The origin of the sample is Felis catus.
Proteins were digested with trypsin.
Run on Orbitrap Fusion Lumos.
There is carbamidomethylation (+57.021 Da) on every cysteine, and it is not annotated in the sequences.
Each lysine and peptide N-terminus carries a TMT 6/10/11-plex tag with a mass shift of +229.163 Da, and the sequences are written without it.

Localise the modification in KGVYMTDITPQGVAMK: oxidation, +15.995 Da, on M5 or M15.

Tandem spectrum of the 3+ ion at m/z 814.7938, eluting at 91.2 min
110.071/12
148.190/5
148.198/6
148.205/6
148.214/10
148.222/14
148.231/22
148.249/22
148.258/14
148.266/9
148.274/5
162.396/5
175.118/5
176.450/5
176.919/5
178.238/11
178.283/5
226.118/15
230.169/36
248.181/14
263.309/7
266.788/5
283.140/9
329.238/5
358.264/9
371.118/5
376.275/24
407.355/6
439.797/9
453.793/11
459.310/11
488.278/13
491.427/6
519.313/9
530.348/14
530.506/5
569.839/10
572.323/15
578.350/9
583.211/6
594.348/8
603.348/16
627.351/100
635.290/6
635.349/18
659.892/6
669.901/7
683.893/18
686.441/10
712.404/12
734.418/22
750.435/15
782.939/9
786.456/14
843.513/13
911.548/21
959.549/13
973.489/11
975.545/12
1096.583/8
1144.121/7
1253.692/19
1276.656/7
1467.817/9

Site = M15; peptide = KGVYMTDITPQGVAM[Oxidation]K. The assignment to M15 agrees with b7^2 at 627.351, b9^2 at 734.418 and b7 at 1253.692, while the assignment to M5 does not.

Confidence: high, 99%
Peak identities:
627.351,b7^2
230.169,cleaved tag
376.275,y1
734.418,b9^2
911.548,y7-CH4SO
1253.692,b7
683.893,b8^2
750.435,y5
530.348,y3-CH4SO
488.278,y7^2
975.545,y7
453.793,b4^2
459.310,y2-CH4SO
569.839,b6^2
686.441,y5-CH4SO
519.313,b5^2
782.939,b10^2
1467.817,b9
358.264,y1-H2O
283.140,internal-PQG
594.348,y3